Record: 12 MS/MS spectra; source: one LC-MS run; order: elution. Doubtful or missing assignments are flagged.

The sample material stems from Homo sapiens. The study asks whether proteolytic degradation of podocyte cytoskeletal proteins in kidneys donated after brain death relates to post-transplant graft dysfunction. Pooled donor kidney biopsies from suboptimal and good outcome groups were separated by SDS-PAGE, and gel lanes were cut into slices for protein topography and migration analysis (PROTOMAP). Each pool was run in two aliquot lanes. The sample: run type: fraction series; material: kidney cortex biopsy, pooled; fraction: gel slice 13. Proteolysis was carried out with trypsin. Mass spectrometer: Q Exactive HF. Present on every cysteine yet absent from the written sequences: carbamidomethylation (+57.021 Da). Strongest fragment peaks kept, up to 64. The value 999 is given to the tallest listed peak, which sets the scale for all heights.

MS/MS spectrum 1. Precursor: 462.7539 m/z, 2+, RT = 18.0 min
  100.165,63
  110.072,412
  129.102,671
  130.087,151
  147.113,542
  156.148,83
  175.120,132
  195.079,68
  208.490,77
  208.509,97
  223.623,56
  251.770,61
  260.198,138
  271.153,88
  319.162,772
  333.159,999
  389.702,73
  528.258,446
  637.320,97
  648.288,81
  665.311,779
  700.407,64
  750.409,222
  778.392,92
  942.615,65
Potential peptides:
1. NRQEHLK	65%
Precursor neutral mass: 923.493 Da
Labelled peaks:
mz,ion
110.072,imm H
129.102,y(1)-18
130.087,y(1)-17
147.113,y(1)
260.198,y(2)
271.153,b(2)
333.159,b(5)^2
389.702,b(6)^2
528.258,b(4)
637.320,y(5)-17
648.288,b(5)-17
665.311,b(5)
778.392,b(6)

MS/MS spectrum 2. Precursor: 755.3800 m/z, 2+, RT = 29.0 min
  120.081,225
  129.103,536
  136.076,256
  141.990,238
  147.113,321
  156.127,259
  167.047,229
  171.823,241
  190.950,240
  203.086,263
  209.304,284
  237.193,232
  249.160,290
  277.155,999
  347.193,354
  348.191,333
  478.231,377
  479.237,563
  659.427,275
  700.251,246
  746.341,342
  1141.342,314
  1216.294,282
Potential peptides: no peptide assigned
Precursor neutral mass: 1508.745 Da

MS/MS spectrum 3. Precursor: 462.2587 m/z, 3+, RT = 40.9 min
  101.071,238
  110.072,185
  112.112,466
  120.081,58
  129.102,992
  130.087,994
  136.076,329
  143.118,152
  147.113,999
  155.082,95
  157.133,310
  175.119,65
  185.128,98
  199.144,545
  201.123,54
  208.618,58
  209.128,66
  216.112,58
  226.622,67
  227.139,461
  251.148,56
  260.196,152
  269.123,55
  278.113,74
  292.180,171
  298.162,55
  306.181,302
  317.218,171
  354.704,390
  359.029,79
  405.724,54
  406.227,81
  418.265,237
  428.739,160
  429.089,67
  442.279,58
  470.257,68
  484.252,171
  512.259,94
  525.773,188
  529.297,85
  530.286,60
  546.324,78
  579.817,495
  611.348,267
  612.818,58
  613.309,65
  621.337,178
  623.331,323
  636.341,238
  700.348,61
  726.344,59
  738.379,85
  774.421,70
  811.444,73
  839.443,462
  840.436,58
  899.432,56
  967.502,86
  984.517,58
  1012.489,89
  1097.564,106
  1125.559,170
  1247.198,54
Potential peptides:
1. RVPEQQTQASLK	55%
Precursor neutral mass: 1383.754 Da
Labelled peaks:
mz,ion
101.071,imm Q
129.102,y(1)-18
130.087,y(1)-17
147.113,y(1)
201.123,y(4)-17^2
260.196,y(2)
418.265,y(4)
484.252,b(8)^2
529.297,y(5)-17
546.324,y(5)
738.379,b(6)
811.444,a(7)
839.443,b(7)
967.502,b(8)
1097.564,a(10)
1125.559,b(10)

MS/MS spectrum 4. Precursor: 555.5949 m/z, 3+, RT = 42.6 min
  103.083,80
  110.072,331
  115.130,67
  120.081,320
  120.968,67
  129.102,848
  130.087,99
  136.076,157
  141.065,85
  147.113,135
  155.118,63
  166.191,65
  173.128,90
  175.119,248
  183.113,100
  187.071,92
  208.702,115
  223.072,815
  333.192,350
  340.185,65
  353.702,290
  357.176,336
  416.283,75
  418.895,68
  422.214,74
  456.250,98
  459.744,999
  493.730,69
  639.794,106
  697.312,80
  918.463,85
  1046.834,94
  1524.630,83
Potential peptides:
1. LSADNMDPDFVERR	90%
Modified residues: none | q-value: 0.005 | Species: Homo sapiens | Precursor neutral mass: 1663.763 Da | Order not fixed by the main ion series: L1-A3, N5-D7, P8-D9, F10-R13
Labelled peaks:
mz,ion
120.081,imm F
173.128,a(2)
175.119,y(1)
183.113,b(2)-18
353.702,y(5)^2
459.744,y(7)^2
639.794,y(10)^2
697.312,y(11)^2
918.463,y(7)

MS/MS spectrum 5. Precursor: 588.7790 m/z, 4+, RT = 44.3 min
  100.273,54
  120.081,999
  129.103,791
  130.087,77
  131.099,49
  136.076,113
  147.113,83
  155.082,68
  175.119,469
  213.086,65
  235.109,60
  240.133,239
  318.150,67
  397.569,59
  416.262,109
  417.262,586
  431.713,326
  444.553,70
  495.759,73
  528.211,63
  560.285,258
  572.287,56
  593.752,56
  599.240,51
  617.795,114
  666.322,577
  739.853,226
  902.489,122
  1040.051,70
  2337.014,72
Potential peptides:
1. (pyro)-QADFTAEKFPDEKPGDRFDR	90%
Modified residues: cyclisation to pyroglutamate on the N-terminus | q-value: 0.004 | Species: Homo sapiens | Precursor neutral mass: 2351.087 Da | Order not fixed by the main ion series: Q1-K8, P14-D19
Labelled peaks:
mz,ion
120.081,imm F
155.082,a(2)
175.119,y(1)
213.086,int PD
431.713,y(7)^2
444.553,y(11)^3
495.759,y(8)^2
528.211,b(5)-18
560.285,y(9)^2
599.240,b(6)-18
617.795,y(10)^2
666.322,y(11)^2
739.853,y(12)^2

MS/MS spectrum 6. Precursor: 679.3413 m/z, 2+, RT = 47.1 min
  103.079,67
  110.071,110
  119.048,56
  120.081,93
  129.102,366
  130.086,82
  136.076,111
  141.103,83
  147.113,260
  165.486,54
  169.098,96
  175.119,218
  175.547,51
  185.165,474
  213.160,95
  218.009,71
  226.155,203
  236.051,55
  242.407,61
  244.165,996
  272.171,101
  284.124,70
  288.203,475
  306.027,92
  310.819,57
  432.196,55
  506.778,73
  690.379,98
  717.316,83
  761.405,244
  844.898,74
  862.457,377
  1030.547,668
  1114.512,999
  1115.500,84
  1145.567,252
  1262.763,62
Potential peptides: unassigned
Precursor neutral mass: 1356.668 Da

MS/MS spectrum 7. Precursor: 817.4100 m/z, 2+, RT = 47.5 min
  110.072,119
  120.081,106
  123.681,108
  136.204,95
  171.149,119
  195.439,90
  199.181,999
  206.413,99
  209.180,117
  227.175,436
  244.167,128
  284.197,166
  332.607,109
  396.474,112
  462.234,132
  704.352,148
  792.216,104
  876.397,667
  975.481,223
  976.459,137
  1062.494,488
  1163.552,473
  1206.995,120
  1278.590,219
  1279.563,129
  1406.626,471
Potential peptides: unknown
Precursor neutral mass: 1632.805 Da

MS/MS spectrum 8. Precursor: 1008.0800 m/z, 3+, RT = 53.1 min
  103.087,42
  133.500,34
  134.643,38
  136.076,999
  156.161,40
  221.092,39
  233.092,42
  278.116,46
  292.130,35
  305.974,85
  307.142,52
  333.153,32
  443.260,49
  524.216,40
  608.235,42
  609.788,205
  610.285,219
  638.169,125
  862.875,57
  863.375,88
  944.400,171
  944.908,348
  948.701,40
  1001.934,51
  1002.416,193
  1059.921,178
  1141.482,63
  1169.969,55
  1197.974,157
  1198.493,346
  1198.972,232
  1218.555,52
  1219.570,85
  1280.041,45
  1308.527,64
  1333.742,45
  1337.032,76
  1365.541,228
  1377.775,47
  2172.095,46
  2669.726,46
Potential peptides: unknown
Precursor neutral mass: 3021.218 Da

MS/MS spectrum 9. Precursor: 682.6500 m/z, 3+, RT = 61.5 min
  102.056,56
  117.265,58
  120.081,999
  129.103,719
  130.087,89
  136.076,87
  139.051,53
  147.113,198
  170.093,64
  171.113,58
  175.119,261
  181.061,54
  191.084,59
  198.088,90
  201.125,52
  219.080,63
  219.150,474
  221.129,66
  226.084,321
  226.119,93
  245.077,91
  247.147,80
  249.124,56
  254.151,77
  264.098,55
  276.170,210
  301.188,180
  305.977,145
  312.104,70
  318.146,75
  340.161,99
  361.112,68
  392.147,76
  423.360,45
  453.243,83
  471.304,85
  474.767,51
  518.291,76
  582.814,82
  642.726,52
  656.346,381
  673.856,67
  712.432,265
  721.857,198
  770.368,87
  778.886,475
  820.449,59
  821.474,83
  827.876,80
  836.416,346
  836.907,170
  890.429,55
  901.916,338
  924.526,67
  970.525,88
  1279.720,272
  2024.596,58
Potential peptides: unknown
Precursor neutral mass: 2044.928 Da

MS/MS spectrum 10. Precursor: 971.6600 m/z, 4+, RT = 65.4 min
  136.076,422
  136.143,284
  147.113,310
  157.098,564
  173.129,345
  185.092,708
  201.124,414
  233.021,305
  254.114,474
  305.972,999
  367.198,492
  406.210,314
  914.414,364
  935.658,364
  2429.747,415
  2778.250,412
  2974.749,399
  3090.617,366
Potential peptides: no confident match
Precursor neutral mass: 3882.611 Da

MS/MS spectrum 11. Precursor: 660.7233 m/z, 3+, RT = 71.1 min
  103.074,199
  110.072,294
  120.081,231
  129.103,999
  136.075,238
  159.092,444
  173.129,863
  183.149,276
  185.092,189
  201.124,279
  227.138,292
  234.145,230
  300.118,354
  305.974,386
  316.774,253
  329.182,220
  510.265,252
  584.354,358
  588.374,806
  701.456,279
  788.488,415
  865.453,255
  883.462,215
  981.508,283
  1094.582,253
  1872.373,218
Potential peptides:
1. WKVGIPSDPLVSIGALISK	90%
Modified residues: none | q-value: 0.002 | Species: Homo sapiens | Precursor neutral mass: 1979.148 Da | Order not fixed by the main ion series: W1-I5, P6-D8, P9-V11, G14-I17, S18-K19
Labelled peaks:
mz,ion
129.103,y(1)-18
159.092,imm W
227.138,b(4)-18^2
234.145,y(2)
300.118,int PSD
329.182,int SIGA
584.354,b(5)
588.374,y(6)
701.456,y(7)
788.488,y(8)
865.453,b(8)-18
883.462,b(8)

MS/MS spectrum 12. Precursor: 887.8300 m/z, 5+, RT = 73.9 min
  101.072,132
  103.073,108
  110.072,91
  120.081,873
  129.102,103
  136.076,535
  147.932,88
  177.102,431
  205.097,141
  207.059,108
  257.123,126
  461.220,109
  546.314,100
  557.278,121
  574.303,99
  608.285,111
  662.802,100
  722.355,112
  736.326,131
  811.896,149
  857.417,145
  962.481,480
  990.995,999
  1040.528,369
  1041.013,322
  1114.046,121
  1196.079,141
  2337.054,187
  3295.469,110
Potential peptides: unassigned
Precursor neutral mass: 4434.114 Da